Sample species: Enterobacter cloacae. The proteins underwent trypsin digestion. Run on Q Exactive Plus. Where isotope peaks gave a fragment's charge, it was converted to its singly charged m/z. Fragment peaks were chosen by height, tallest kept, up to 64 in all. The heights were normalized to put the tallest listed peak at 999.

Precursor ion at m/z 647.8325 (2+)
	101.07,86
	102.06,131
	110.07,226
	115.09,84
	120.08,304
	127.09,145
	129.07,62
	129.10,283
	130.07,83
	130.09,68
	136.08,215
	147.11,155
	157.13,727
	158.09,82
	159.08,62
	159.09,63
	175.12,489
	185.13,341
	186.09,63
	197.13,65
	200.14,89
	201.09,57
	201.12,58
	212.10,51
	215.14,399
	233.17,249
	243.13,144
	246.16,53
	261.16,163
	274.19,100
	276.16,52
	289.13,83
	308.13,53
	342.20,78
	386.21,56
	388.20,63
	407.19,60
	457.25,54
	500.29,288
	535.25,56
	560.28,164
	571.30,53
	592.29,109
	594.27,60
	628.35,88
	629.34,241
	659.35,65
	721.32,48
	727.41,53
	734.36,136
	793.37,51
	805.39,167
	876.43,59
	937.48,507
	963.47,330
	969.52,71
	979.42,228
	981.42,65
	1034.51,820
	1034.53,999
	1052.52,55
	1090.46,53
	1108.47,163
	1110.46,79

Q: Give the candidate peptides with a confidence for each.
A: IFASAAYNAGPGR
Match confidence: 99%

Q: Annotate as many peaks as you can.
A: 175.12: y(1), 386.21: y(4), 457.25: y(5), 571.30: y(6), 734.36: y(7), 805.39: y(8), 876.43: y(9), 963.47: y(10), 1034.51: y(11), 261.16: b(2), 158.09: y(1)-NH3, 233.17: a(2), 212.10: internal GPG, 120.08: immonium F, 136.08: immonium Y

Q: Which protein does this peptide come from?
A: peptidoglycan lytic exotransglycosylase (sltY, A0AA42U8J7), residues 573 to 585; it is shared, with other genes numbering 3.

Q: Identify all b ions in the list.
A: b2.